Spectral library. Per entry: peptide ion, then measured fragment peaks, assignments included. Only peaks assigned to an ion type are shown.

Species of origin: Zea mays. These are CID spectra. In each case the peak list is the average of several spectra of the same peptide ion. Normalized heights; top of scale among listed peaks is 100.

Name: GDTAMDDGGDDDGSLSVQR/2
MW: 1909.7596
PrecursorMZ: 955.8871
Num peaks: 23
303.173 35 y2
327.124 55 b4-H2O
402.240 42 y3
433.134 8 AMDD internal
489.270 100 y4
602.357 14 y5
688.221 17 b7-H2O
746.407 33 y7
774.804 18 y15-H2O++
783.801 15 y15++
784.305 27 y15++ M+1
810.814 41 y16-NH3++
946.868 92 p-H2O++
1032.312 15 b11-H2O
1050.318 12 b11
1051.305 9 b11 M+1
1148.508 13 y11
1205.531 16 y12
1206.522 20 y12 M+1
1309.421 10 b14
1320.560 12 y13
1404.484 19 b15-H2O
1422.492 12 b15
Confidence: very strong, 99%

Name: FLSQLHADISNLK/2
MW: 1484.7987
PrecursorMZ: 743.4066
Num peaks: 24
233.161 16 a2
261.154 14 b2
458.230 14 b4-H2O
461.263 17 y4
476.242 20 b4
561.331 15 a5
569.806 11 y10++
574.348 23 y5
589.325 20 b5
604.801 17 b11-H2O++
613.322 77 y11++
669.864 24 y12++
689.373 26 y6
698.390 15 a6
726.383 33 b6
734.391 22 p-H2O++
734.888 34 p-NH3++
760.409 61 y7
797.417 15 b7
897.466 100 y8
912.444 24 b8
1010.549 31 y9
1025.526 13 b9
1225.639 17 y11
Confidence: very strong, 99%

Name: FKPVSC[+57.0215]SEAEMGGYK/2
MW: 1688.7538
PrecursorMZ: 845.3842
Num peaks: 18
276.169 30 b2
424.209 13 y4
455.249 5 b4-NH3
472.277 9 b4
542.293 13 b5-NH3
559.310 12 b5
667.278 12 y6-NH3
707.789 100 y13++
755.323 9 y7
771.841 9 y14++
772.343 26 b14++
836.362 15 p-H2O++
884.359 7 y8
971.410 6 y9
1131.451 7 y10
1218.460 27 y11
1380.582 3 b13
1414.593 59 y13
Confidence: very strong, 99%

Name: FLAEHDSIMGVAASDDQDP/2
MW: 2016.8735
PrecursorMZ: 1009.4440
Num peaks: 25
231.093 16 y2
329.174 8 VAAS internal
589.198 9 y5
636.299 14 b12++
676.234 42 y6
713.332 10 b6
715.335 9 b14++
747.266 32 y7
748.260 9 y7 M+1
818.308 100 y8
895.408 23 b8-H2O
913.437 29 b8
914.428 15 b8 M+1
942.902 15 b18-H2O++
951.900 13 b18++
974.386 44 y10
1000.419 13 p-H2O++
1000.915 18 p-NH3++
1001.409 24 p-NH3++ M+1
1044.472 56 b9
1101.470 8 b10
1102.487 10 b10 M+1
1200.561 12 b11
1271.589 35 b12
1659.711 9 b16
Confidence: very strong, 99%